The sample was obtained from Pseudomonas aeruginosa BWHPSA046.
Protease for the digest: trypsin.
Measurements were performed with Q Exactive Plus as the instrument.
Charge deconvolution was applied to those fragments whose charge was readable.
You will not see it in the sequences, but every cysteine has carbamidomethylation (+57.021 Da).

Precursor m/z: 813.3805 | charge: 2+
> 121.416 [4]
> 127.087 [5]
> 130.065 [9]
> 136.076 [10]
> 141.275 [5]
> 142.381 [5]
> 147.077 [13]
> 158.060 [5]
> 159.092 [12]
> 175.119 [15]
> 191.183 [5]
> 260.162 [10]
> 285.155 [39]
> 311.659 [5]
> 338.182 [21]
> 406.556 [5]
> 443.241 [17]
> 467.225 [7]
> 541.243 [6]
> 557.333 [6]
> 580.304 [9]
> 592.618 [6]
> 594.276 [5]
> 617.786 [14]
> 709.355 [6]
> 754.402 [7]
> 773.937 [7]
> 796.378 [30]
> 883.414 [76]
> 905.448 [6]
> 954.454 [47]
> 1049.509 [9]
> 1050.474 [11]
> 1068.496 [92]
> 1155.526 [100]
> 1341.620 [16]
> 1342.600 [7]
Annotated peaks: 175.119 [y_1], 338.182 [y_2], 467.225 [y_3], 580.304 [y_4], 709.355 [y_5], 796.378 [y_6], 883.414 [y_7], 954.454 [y_8], 1068.496 [y_9], 1155.526 [y_10], 285.155 [b_3], 541.243 [b_5-NH3], 136.076 [Y immonium], 159.092 [W immonium]
Possible peptides:
#1 LGNWSNASSEIEYR (99%)
PTMs: none
Error: -1.0 ppm
Share of listed intensity explained: 72%
Cleavages seen: 11 of 13